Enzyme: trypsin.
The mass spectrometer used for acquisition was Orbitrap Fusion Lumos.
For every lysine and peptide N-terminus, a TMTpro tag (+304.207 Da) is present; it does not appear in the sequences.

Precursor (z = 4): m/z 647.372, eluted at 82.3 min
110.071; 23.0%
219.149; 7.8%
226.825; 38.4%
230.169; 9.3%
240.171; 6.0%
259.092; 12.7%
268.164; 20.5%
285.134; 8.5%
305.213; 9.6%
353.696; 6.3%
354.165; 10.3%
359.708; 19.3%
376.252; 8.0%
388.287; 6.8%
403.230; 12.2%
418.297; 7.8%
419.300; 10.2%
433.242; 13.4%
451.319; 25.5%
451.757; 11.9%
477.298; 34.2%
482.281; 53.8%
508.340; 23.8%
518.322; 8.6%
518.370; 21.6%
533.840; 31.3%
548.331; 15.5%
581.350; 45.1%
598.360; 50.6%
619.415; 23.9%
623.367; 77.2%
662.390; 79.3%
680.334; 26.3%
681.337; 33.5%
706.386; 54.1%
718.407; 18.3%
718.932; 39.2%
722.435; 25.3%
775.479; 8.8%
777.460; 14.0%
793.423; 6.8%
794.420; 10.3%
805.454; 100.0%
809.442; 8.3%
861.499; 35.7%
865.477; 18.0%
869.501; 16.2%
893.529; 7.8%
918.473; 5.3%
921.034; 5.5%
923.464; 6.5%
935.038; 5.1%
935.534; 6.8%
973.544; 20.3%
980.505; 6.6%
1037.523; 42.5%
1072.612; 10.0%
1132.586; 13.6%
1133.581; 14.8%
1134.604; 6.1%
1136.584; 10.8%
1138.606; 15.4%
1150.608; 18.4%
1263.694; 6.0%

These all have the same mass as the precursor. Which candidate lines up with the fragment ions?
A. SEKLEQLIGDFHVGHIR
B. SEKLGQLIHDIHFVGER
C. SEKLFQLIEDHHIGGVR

A (SEKLEQLIGDFHVGHIR).

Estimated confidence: 99%
Fragment assignments:
| m/z | ion |
|---|---|
| 110.071 | H immonium |
| 285.134 | int FH |
| 305.213 | whole tag |
| 359.708 | y6^2+ |
| 433.242 | y7^2+ |
| 477.298 | b3^2+ |
| 482.281 | y4 |
| 533.840 | b4^2+ |
| 581.350 | y5 |
| 598.360 | b5^2+ |
| 662.390 | b6^2+ |
| 718.407 | y6 |
| 718.932 | b7^2+ |
| 775.479 | b8^2+ |
| 861.499 | b10^2+ |
| 865.477 | y7 |
| 935.038 | b11^2+ |
| 935.534 | b11^2+ iso1 |
| 980.505 | y8 |
| 1037.523 | y9 |
| 1133.581 | y10-17 |
| 1150.608 | y10 |
| 1263.694 | y11 |